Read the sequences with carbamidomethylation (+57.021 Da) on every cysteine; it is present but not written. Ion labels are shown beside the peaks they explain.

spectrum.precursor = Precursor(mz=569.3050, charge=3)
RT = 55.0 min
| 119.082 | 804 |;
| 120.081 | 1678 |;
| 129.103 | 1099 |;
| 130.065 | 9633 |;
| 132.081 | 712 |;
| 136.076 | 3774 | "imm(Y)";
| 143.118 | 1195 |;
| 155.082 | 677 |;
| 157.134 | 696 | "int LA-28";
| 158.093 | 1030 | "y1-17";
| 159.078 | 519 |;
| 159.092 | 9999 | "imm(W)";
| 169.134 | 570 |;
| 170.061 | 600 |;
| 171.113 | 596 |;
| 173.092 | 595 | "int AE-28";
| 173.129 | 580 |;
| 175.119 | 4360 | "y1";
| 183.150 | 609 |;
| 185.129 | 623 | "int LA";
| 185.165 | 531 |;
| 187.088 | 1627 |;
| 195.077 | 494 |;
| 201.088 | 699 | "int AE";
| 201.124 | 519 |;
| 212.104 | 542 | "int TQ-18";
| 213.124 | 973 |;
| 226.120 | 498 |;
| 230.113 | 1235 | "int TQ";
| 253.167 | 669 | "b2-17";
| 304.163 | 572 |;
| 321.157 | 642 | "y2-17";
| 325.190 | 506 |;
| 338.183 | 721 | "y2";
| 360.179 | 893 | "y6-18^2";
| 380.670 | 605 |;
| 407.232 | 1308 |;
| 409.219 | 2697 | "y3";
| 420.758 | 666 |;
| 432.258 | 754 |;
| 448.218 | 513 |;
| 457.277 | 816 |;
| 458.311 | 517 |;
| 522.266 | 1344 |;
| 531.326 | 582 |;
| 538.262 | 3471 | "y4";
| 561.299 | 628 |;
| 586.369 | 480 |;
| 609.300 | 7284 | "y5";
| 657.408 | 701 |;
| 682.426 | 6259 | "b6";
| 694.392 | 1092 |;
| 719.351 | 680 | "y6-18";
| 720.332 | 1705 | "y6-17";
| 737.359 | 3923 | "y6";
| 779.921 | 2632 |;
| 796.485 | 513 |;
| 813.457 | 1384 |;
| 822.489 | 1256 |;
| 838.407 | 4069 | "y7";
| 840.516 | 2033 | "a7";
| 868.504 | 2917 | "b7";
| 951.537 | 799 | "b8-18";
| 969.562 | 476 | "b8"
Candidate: LRLADLWTQAEAYR
Confidence: 0.99
Molecular formula: C77H120N22O22 | Cleavages seen: 8 of 13 | From protein: Acyl-CoA dehydrogenase (FRAAL0378, Q0RTP4) | Location: 252-265 | Organism: Frankia alni | Observed mass: 1704.893 Da

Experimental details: The sample is from Frankia alni ACN14a. Recorded for this sample: strain: ACN14a. Digestion enzyme: trypsin. Acquired on Q Exactive.